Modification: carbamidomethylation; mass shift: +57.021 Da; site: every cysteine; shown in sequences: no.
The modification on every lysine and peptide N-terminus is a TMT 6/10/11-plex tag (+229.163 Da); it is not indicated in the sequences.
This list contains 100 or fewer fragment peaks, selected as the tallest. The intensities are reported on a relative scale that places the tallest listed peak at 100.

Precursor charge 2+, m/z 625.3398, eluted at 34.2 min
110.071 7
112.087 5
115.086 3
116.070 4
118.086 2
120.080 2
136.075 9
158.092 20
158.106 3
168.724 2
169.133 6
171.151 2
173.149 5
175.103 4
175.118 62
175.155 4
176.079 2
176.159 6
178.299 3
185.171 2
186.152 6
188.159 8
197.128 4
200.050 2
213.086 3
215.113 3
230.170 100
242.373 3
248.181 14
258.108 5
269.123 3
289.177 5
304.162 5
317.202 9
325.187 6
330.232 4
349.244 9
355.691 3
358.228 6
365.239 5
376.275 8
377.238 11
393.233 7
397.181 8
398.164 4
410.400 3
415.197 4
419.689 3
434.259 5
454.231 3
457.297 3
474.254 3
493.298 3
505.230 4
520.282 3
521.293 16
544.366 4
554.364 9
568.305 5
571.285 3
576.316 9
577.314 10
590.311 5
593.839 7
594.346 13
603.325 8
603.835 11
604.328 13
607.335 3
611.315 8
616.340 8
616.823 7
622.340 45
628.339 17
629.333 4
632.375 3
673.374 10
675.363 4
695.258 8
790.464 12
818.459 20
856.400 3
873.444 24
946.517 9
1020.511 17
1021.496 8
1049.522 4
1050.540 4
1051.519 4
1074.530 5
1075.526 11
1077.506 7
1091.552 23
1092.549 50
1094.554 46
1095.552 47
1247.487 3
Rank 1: FGSTPVQER
Conf.: high, 99%
Mods: only the fixed ones | Chemical formula: C52[13C]4H89N14[15N]O17 | Monoisotopic mass: 1248.6665 Da | Source protein: Pantetheinase (Vnn1, Q9Z0K8) | Protein positions: 117-125 | Protein's organism: Mus musculus | Order taken from the database: P5-V6
Annotated peaks: imm(R-NH3) 112.087, imm(F) 120.080, y1-NH3 158.092, y1 175.118, tag ion 230.170, y2 304.162, PVQ internal 325.187, a1 349.244, b1 377.238, y3-NH3 415.197, b2 434.259, PVQE internal 454.231, a3 493.298, b3 521.293, a4 594.346, b4-H2O 604.328, y5-NH3 611.315, precursor-H2O^2+ 616.340, precursor-NH3^2+ 616.823, b4 622.340, y5 628.339, a6 790.464, b6 818.459, y8 873.444, b7 946.517

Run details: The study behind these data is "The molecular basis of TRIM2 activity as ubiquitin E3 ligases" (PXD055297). The study covers Homo sapiens and Mus musculus. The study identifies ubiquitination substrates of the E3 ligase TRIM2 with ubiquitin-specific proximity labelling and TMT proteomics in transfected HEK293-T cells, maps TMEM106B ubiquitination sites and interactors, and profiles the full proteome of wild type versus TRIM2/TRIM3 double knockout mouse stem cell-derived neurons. Recorded for this sample: method: TMT isobaric labelling, high pH reversed-phase fractionation, nanoLC-MS/MS DDA; fraction: fraction 10. Digestion enzyme: trypsin. The spectra were recorded with HCD fragmentation.